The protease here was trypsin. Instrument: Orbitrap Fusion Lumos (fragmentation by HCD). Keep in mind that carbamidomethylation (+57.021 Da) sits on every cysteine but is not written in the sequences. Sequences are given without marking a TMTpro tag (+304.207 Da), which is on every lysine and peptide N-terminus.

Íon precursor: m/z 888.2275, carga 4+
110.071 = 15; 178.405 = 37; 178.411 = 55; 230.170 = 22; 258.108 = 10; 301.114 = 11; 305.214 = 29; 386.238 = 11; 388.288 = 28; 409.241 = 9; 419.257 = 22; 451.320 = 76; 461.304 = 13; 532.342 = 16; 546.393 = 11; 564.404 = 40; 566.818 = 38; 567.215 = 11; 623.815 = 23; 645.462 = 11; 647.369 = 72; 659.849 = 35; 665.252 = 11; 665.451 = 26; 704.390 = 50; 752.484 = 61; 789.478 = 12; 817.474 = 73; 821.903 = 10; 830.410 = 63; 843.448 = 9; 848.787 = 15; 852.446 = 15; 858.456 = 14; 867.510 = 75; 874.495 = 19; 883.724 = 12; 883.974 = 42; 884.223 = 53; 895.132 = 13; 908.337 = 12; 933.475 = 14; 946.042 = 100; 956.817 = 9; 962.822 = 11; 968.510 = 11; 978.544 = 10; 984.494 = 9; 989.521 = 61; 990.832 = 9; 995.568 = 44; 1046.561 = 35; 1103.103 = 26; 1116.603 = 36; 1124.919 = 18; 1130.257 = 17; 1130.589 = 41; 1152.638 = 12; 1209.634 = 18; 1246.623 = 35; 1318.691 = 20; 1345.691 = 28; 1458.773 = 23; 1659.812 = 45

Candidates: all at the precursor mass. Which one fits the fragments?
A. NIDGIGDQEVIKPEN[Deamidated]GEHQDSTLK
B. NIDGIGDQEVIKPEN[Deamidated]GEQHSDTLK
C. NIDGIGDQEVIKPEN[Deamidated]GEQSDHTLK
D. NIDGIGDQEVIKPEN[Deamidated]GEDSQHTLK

Candidate A, NIDGIGDQEVIKPEN[Deamidated]GEHQDSTLK.

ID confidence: very strong
Fragment matches:
* 451.320 = y1+
* 564.404 = y2+
* 665.451 = y3+
* 752.484 = y4+
* 867.510 = y5+
* 995.568 = y6+
* 566.818 = y7++
* 1318.691 = y9+
* 659.849 = y9++
* 1659.812 = y12+
* 830.410 = y12++
* 1046.561 = y13++
* 1103.103 = y14++
* 1152.638 = y15++
* 968.510 = y21+++
* 419.257 = b1+
* 532.342 = b2+
* 647.369 = b3+
* 704.390 = b4+
* 817.474 = b5+
* 874.495 = b6+
* 989.521 = b7+
* 1246.623 = b9+
* 1345.691 = b10+
* 1458.773 = b11+
* 946.042 = b12++
* 1116.603 = b15++
* 1209.634 = b17++
* 852.446 = b18+++
* 895.132 = b19+++
* 933.475 = b20+++
* 546.393 = y2-H2O+
* 978.544 = y6-NH3+
* 821.903 = y12-NH3++
* 789.478 = a5+
* 883.724 = precursor-H2O++++
* 883.974 = precursor-NH3++++
* 258.108 = internal-QE
* 301.114 = internal-GDQ
* 645.462 = internal-VIK
* 665.252 = internal-PEN[Deamidated]GEH
* 110.071 = imm(H)
* 305.214 = tag ion
* 884.223 = precursor-NH3++++ iso1